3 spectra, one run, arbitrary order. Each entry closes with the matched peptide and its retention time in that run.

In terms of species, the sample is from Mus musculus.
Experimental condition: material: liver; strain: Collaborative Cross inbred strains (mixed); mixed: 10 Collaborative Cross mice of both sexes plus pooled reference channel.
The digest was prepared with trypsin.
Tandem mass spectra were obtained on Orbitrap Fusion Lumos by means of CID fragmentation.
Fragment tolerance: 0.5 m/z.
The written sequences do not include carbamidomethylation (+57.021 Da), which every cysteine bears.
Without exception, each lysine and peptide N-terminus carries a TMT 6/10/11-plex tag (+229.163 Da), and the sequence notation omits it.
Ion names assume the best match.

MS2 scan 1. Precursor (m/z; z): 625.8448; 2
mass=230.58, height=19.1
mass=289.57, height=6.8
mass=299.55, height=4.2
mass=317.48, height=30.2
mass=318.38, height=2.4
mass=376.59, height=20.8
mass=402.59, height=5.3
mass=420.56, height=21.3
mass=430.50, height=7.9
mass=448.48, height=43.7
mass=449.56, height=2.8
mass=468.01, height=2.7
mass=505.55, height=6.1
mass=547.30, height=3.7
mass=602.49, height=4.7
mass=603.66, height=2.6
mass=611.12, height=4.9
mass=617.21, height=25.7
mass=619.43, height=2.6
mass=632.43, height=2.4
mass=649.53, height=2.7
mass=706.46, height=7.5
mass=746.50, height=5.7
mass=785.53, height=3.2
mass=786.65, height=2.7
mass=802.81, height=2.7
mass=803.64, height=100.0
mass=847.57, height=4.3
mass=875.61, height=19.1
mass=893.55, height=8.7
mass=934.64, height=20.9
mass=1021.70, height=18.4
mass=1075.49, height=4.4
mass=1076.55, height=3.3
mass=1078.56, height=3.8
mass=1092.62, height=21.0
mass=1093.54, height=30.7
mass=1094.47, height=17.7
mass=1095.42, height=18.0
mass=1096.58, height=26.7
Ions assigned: 376.59 = y1 +K, 505.55 = y2 +E, 619.43 = y3 +N, 706.46 = y4 +S, 803.64 = y5 +P, 402.59 = y5++, 934.64 = y6 +M, 468.01 = y6++, 317.48 = b1 +S, 448.48 = b2 +M, 632.43 = b4 +PS, 746.50 = b5 +N, 875.61 = b6 +E, 602.49 = y3-NH3, 785.53 = y5-H2O, 430.50 = b2-H2O, 289.57 = a1, 420.56 = a2, 847.57 = a6, 617.21 = parent-H2O++, 449.56 = b2 isotope
Assignment: SMPSNEK
Reliability: 99%
Close rivals: none in contention
Eluted at 9.1 min

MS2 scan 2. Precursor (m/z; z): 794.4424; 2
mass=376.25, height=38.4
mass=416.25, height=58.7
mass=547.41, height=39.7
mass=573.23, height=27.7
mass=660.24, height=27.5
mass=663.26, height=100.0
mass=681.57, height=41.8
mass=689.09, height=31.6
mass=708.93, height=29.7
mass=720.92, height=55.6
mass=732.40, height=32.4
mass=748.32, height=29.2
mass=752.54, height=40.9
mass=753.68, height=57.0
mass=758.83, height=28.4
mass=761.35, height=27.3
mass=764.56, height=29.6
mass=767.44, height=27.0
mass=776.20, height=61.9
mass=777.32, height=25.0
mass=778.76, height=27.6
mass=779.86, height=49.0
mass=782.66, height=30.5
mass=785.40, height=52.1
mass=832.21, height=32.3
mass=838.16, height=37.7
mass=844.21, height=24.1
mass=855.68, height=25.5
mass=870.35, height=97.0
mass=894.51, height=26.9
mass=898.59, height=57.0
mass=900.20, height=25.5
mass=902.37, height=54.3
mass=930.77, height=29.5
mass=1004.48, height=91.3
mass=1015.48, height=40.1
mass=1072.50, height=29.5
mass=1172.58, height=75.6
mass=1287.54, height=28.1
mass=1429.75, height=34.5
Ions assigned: 573.23 = y5, 1172.58 = y10, 1287.54 = y11 +D, 416.25 = b2 +AD, 547.41 = b3 +M, 660.24 = b4 +I, 902.37 = b6 +EL, 1015.48 = b7 +L, 1072.50 = b8 +G, 761.35 = a5, 785.40 = parent-H2O++
Assignment: ADMIELLGPRPF
Reliability: 99%
Close rivals: none in contention
Eluted at 125.8 min

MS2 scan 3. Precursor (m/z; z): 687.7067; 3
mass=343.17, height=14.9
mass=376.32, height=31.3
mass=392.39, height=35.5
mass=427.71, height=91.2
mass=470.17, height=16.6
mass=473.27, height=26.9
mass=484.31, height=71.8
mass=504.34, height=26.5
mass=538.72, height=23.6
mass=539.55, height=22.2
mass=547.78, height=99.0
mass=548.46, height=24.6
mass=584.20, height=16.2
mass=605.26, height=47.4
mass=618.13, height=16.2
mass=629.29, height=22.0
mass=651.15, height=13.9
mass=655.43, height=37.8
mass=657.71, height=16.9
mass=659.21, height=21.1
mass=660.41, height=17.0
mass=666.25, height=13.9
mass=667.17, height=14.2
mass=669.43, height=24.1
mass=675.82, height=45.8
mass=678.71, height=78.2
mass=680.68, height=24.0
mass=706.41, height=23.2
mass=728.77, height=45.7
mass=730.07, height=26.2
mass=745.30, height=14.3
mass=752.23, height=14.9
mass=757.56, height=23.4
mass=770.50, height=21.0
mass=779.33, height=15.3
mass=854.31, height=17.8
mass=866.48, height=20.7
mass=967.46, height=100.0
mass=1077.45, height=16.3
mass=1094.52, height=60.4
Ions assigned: 376.32 = y1 +K, 504.34 = y2 +Q, 605.26 = y3 +T, 752.23 = y4 +F, 866.48 = y5 +N, 1094.52 = y7 +PM, 547.78 = y7++, 392.39 = b5++, 854.31 = b6 +A, 427.71 = b6++, 967.46 = b7 +L, 484.31 = b7++, 655.43 = b10++ +PMN, 728.77 = b11++ +F, 779.33 = b12++ +T, 770.50 = b12-H2O++
Assignment: MVGHEALPMNFTQK
Reliability: 99%
Close rivals: none in contention
Eluted at 61.0 min